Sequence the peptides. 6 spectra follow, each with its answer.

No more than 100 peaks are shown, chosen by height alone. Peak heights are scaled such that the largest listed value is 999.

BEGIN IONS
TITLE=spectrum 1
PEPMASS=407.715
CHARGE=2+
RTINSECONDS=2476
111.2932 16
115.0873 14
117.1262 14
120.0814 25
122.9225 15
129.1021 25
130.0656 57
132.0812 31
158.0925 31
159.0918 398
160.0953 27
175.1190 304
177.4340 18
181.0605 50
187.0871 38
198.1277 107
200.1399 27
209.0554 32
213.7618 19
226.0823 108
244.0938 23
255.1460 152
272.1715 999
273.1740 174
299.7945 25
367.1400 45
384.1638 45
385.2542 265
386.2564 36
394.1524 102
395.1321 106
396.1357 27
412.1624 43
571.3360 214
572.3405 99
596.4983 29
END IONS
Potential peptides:
1. ENWLPR [95%]
Elemental formula: C37H55N11O10
Assignments:
  158.0925 y1-NH3
  159.0918 Imm-W
  160.0953 Imm-W isotope
  175.1190 y1
  226.0823 b2-H2O
  244.0938 b2
  255.1460 y2-NH3
  272.1715 y2
  273.1740 y2 isotope
  385.2542 y3
  386.2564 y3 isotope
  412.1624 b3-H2O
  571.3360 y4
  572.3405 y4 isotope

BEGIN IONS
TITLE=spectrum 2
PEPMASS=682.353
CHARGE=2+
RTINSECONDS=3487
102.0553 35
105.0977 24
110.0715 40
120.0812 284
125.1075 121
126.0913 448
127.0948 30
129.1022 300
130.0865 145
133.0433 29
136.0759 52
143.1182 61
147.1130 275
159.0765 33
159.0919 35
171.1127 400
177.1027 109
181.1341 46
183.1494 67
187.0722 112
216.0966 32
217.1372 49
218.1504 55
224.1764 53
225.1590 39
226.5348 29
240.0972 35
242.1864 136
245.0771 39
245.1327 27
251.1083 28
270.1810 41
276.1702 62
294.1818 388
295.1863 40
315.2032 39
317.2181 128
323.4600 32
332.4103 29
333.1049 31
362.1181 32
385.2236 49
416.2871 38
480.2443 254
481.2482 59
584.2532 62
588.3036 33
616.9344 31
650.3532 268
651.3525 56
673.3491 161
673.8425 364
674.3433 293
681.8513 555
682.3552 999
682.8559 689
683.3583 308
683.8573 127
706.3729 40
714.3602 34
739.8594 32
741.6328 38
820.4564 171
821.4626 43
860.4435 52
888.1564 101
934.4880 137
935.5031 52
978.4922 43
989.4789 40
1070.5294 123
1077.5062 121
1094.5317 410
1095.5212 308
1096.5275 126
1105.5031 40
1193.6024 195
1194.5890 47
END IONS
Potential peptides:
1. (ac)-KVC(cam)NGIGIGEFK [99%]
Elemental formula: C60H98N16O18S
Assignments:
  102.0553 Imm-E
  120.0812 Imm-F
  129.1022 y1-H2O
  130.0865 y1-NH3
  133.0433 Imm-C(cam)
  143.1182 a1
  147.1130 y1
  159.0765 internal GE-CO
  171.1127 b1
  187.0722 internal GE
  242.1864 a2
  270.1810 b2
  276.1702 y2-H2O
  294.1818 y2
  295.1863 y2 isotope
  480.2443 y4
  481.2482 y4 isotope
  584.2532 b5-NH3
  588.3036 y11-H2O(2+)
  650.3532 y6
  651.3525 y6 isotope
  673.3491 p-H2O(2+)
  673.8425 p-NH3(2+)
  674.3433 p-NH3(2+) isotope
  682.3552 p(2+)
  682.8559 p(2+) isotope
  683.3583 p(2+) 2nd isotope
  683.8573 p(2+) 3rd isotope
  714.3602 b6
  820.4564 y8
  821.4626 y8 isotope
  1070.5294 b10
  1077.5062 y10-NH3
  1094.5317 y10
  1193.6024 y11

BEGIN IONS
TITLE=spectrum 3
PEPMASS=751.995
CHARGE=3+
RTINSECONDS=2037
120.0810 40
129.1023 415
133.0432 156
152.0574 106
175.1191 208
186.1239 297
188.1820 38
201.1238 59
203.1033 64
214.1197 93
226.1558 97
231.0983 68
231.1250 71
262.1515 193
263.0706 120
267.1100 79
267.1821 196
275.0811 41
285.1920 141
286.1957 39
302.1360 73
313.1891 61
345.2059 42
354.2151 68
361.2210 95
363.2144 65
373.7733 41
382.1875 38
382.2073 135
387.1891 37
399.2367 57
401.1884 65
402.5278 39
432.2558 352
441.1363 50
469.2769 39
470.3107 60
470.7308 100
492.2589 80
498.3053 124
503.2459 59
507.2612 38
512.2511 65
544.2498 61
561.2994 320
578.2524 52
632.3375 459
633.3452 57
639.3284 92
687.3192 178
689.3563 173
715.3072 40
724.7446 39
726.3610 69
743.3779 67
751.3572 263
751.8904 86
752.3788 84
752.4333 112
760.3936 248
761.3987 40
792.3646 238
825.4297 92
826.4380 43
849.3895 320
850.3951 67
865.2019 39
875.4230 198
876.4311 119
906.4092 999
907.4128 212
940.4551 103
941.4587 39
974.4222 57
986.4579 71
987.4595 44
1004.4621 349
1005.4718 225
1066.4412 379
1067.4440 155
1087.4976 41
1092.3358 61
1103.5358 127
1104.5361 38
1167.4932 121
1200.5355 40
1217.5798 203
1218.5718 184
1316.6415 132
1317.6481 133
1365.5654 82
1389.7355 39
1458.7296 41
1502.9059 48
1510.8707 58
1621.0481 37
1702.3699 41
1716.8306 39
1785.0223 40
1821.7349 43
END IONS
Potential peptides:
1. PKHEFSVDM(ox)TC(cam)GGC(cam)AEAVSR [99%]
Elemental formula: C91H144N28O33S3
Assignments:
  120.0810 Imm-F
  133.0432 Imm-C(cam)
  175.1191 y1
  226.1558 b2
  262.1515 y2
  263.0706 internal DM(ox)
  267.1100 internal HE
  275.0811 internal C(cam)GG
  302.1360 internal SVD
  345.2059 b3-H2O
  361.2210 y3
  363.2144 b3
  387.1891 internal EAVS
  432.2558 y4
  470.7308 b8(2+)
  492.2589 b4
  544.2498 b9(2+)
  561.2994 y5
  632.3375 y6
  633.3452 y6 isotope
  639.3284 b5
  726.3610 b6
  792.3646 y7
  825.4297 b7
  826.4380 b7 isotope
  849.3895 y8
  850.3951 y8 isotope
  906.4092 y9
  907.4128 y9 isotope
  940.4551 b8
  941.4587 b8 isotope
  1066.4412 y10
  1067.4440 y10 isotope
  1087.4976 b9
  1167.4932 y11

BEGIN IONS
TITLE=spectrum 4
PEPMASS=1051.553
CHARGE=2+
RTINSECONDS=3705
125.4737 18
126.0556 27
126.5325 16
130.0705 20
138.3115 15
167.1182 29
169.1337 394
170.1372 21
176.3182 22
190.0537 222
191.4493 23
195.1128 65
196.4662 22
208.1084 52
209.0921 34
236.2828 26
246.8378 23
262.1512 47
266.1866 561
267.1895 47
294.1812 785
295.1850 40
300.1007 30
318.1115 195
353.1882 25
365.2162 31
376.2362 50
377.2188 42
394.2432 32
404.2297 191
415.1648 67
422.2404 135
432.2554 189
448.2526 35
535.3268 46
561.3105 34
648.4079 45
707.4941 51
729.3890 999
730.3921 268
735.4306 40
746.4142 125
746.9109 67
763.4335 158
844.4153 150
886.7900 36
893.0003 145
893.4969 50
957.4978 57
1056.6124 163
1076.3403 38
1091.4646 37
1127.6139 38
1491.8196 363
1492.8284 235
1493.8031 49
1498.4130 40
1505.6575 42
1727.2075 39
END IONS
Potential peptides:
1. (ac)-M(ox)QPPVPGPLGLLDPAEGLSR [99%]
Elemental formula: C93H152N24O29S
Assignments:
  167.1182 internal PP-CO
  190.0537 b1
  195.1128 internal PP
  262.1512 y2
  294.1812 internal PPV
  295.1850 internal PPV isotope
  300.1007 b2-H2O
  318.1115 b2
  365.2162 internal PGPL
  415.1648 b3
  422.2404 internal QPPV
  432.2554 y4
  448.2526 internal PPVPG
  535.3268 internal PGPLGL
  729.3890 y7
  730.3921 y7 isotope
  746.4142 y15(2+)
  746.9109 y15(2+) isotope
  844.4153 y8
  893.0003 y18(2+)
  893.4969 y18(2+) isotope
  957.4978 y9
  1127.6139 y11
  1491.8196 y15
  1492.8284 y15 isotope

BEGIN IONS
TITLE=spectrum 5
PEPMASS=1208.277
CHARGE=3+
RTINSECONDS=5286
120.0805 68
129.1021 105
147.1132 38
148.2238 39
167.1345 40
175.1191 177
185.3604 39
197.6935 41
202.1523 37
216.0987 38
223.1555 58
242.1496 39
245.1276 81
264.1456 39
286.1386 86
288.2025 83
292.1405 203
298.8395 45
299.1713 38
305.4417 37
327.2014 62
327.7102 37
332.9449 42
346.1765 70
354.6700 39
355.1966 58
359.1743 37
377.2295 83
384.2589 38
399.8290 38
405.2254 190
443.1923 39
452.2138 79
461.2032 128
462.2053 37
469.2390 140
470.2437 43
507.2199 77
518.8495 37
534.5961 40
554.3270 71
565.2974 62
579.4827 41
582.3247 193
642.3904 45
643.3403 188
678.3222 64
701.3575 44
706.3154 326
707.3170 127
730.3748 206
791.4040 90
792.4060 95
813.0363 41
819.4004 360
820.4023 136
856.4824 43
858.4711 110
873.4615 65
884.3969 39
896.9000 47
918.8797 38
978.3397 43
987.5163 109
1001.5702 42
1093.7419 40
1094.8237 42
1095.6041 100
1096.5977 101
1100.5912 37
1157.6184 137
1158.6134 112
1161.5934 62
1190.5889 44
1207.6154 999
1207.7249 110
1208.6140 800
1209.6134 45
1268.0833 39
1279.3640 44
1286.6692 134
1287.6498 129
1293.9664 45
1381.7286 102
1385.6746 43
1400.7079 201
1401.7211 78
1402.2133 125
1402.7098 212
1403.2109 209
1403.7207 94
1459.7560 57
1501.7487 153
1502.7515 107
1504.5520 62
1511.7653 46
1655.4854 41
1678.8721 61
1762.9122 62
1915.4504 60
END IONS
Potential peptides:
1. DGIEPGHIPGTVNIPFTDFLSQEGLEKSPEEIR selected as M+1 [90%]
Elemental formula: C161H249N41O54
Assignments:
  120.0805 Imm-F
  175.1191 y1
  286.1386 b3
  288.2025 y2
  292.1405 internal PGH
  327.2014 internal VNI
  346.1765 internal PFT
  355.1966 internal PGTV
  405.2254 internal PGHI
  461.2032 internal PFTD
  462.2053 internal PFTD isotope
  469.2390 internal PGTVN
  470.2437 internal PGTVN isotope
  582.3247 internal PGTVNI
  643.3403 y5
  678.3222 a7
  706.3154 b7
  707.3170 b7 isotope
  730.3748 y6
  791.4040 a8
  792.4060 a8 isotope
  819.4004 b8
  820.4023 b8 isotope
  858.4711 y7
  873.4615 b17(2+)
  987.5163 y8
  1100.5912 y9
  1157.6184 y10
  1158.6134 y10 isotope
  1286.6692 y11
  1287.6498 b13
  1400.7079 b14
  1401.7211 b14 isotope
  1501.7487 y13
  1502.7515 y13 isotope

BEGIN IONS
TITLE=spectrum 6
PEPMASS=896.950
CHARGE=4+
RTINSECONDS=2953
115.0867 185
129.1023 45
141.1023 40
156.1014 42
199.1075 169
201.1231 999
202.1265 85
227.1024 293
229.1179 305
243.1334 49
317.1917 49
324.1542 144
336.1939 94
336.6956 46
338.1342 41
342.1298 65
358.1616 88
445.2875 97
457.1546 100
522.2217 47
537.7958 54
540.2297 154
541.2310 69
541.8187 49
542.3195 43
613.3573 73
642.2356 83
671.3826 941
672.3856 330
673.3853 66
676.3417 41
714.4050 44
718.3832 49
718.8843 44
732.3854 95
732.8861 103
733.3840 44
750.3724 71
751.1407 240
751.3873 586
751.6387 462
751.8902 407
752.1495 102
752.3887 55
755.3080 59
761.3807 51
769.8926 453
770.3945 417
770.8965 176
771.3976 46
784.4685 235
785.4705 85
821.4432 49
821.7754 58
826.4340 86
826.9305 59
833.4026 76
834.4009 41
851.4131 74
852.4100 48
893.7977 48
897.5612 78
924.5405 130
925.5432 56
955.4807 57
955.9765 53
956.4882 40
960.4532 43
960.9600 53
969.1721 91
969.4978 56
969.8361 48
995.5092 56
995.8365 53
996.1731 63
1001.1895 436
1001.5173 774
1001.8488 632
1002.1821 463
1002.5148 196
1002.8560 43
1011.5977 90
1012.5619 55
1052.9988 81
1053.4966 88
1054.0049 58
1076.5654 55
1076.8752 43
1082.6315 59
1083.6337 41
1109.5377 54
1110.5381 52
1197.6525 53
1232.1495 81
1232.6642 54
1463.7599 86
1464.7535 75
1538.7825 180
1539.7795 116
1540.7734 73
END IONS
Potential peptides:
1. DIEPEPPESEPLTKLEELPEDDANLLPEKAAR [99%]
Elemental formula: C156H250N38O58
Assignments:
  199.1075 internal EP-CO
  201.1231 a2
  202.1265 a2 isotope
  227.1024 internal EP
  229.1179 b2
  243.1334 internal IE
  317.1917 y3
  324.1542 internal PEP
  336.1939 y6(2+)
  336.6956 y6(2+) isotope
  342.1298 internal PED
  358.1616 b3
  445.2875 y4
  457.1546 internal PEDD
  540.2297 internal PPESE
  541.2310 internal PPESE isotope
  541.8187 y10(2+)
  542.3195 y10(2+) isotope
  642.2356 internal PEDDAN
  671.3826 y6
  672.3856 y6 isotope
  673.3853 y6 2nd isotope
  751.3873 y20(3+)
  761.3807 y14-NH3(2+)
  769.8926 y14(2+)
  770.3945 y14(2+) isotope
  770.8965 y14(2+) 2nd isotope
  771.3976 y14(2+) 3rd isotope
  784.4685 y7
  785.4705 y7 isotope
  821.4432 y22(3+)
  821.7754 y22(3+) isotope
  826.4340 y15(2+)
  826.9305 y15(2+) isotope
  955.4807 y17(2+)
  955.9765 y17(2+) isotope
  1001.1895 y27(3+)
  1001.5173 y27(3+) isotope
  1001.8488 y27(3+) 2nd isotope
  1002.1821 y27(3+) 3rd isotope
  1011.5977 y9
  1082.6315 y10
  1083.6337 y10 isotope
  1197.6525 y11
  1538.7825 y14
  1539.7795 y14 isotope
  1540.7734 y14 2nd isotope

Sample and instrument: Sample source (organism): Homo sapiens. Digest: trypsin. These are HCD spectra.